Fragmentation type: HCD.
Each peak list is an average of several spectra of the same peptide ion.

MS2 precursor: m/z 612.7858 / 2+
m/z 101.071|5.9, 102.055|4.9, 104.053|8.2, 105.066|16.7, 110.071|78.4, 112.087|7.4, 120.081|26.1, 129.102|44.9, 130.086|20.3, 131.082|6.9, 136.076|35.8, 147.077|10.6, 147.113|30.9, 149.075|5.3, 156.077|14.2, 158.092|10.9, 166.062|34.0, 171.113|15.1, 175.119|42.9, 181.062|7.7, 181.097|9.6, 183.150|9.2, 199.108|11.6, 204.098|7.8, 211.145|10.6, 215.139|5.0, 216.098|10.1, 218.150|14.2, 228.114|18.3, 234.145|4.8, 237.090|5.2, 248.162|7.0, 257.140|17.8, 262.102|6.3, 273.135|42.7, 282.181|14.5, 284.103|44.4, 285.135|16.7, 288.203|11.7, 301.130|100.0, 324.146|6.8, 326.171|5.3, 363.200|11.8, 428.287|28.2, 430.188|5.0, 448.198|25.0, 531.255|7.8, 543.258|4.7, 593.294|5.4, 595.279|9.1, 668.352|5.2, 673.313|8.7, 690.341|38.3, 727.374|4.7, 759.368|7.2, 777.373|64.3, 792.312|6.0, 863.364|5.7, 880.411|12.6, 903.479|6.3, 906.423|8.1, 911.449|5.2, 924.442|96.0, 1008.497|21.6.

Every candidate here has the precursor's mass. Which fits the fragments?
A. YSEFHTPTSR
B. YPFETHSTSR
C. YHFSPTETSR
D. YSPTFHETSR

Best fit: C
Matched fragment ions of the b and y series: 3 for A, 3 for B, 9 for C and 3 for D.

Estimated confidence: 99%
Peak annotations: 102.055 (E immonium) | 110.071 (H immonium) | 112.087 (R-NH3 immonium) | 120.081 (F immonium) | 136.076 (Y immonium) | 158.092 (y1-NH3+) | 171.113 (int(PT-CO)) | 175.119 (y1+) | 181.097 (int(PT-H2O)) | 199.108 (int(PT)) | 257.140 (int(HF-CO)) | 273.135 (a2+) | 285.135 (int(HF)) | 301.130 (b2+) | 363.200 (y3+) | 430.188 (b3-H2O+) | 448.198 (b3+) | 531.255 (y9++) | 593.294 (y5+) | 673.313 (y6-NH3+) | 690.341 (y6+) | 759.368 (y7-H2O+) | 777.373 (y7+) | 924.442 (y8+)